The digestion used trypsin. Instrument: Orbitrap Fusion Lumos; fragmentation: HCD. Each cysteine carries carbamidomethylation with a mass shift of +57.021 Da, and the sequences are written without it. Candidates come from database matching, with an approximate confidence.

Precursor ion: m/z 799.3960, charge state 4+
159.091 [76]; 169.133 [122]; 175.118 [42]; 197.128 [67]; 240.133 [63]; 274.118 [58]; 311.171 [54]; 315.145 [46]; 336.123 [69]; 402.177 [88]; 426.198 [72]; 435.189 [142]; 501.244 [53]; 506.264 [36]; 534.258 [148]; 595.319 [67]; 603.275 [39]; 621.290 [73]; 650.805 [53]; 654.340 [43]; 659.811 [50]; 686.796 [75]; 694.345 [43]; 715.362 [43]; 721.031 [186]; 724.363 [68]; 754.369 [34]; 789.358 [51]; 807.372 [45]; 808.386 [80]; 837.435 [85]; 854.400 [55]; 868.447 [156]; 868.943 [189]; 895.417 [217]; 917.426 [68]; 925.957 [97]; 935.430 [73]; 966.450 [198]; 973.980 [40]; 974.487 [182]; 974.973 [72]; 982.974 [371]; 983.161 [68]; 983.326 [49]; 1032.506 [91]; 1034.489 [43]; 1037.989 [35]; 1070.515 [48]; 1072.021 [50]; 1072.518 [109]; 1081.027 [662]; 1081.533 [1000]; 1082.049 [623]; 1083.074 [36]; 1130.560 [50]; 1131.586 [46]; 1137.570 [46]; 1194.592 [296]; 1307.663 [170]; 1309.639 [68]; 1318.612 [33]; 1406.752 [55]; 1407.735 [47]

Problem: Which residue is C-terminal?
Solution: Arginine, written R.

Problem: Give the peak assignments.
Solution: 1081.53 y19²⁺+i, 1081.03 y19²⁺, 982.97 y17²⁺, 1194.59 y9, 868.94 y15²⁺+i, 721.03 y19³⁺, 974.49 y7, 1307.66 y10, 868.45 y15²⁺, 534.26 b5, 435.19 b4, 169.13 int VP-CO, 1072.52 y19-NH3²⁺, 925.96 y16²⁺, 1032.51 y18²⁺, 402.18 int SWQ, 837.44 y6, 159.09 imm. W, 621.29 b6, 935.43 b8, 426.20 int PVND, 336.12 b3, 724.36 y5, 917.43 b8-H2O, 595.32 y4, 197.13 int VP, 274.12 int SW, 1406.75 y11, 311.17 int PVN, 501.24 int VSWQ, 789.36 b7-H2O, 1072.02 y19-H2O²⁺, 1130.56 y20²⁺, 1137.57 y8, 315.15 int WQ, 807.37 b7, 654.34 y10²⁺, 1034.49 b9, 175.12 y1, 973.98 y17-H2O²⁺, 603.28 b6-H2O, 506.26 a5

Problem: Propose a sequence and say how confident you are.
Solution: STM[Oxidation]VVSWQVPVNDGGSQVIGYHLEYKER (confidence 99%)
Looks chimeric with: EKSELKMEIDDLASNMETVSK (3+), giving 694.35 y6, 808.39 y7, 895.42 y8, 966.45 y9, 1318.61 b11